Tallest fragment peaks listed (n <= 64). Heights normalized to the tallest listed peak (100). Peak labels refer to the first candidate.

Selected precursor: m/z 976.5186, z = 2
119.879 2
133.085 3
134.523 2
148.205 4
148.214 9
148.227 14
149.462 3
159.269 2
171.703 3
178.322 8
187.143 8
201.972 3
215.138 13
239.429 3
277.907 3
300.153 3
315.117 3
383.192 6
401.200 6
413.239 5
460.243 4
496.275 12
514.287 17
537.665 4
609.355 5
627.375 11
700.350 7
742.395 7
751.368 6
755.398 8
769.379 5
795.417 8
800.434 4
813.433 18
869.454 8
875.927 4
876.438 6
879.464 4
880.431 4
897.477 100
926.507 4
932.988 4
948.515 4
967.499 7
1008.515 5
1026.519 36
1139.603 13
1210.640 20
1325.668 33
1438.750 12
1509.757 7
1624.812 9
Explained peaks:
460.24,y4
897.48,y8
1026.52,y9
1139.60,y10
1210.64,y11
1325.67,y12
1438.75,y13
755.40,y14 2+
1624.81,y15
869.45,y16 2+
215.14,b2
514.29,b5
627.38,b6
742.40,b7
813.43,b8
879.46,y8-H2O
1008.52,y9-H2O
496.28,b5-H2O
609.36,b6-H2O
187.14,a2
300.15,internal-LDA
413.24,internal-LLDA
Suggested sequence: TLLDAIDAIEPPSRPTDK (99%)
Modifications: none | Molecular formula: C85H142N22O30 | Precursor mass error: -1.8 ppm | Intensity explained: 70% | Backbone bonds with an ion: 10 of 17 | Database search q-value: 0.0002 | Precursor neutral mass: 1951.023 Da

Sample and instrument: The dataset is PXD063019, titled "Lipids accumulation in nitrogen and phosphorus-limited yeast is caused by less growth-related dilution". Organisms in this study: Yarrowia lipolytica and Rhodotorula toruloides. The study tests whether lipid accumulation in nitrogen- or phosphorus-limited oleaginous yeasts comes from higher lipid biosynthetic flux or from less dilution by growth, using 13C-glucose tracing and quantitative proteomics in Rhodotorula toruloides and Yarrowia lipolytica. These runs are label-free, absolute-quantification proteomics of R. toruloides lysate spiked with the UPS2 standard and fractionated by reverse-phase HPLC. Experimental condition: strain: IFO0880; material: cells; method: label-free data-dependent acquisition, Orbitrap Fusion Lumos. The protein sample was treated with trypsin for digestion. MS2 fragmentation method: HCD.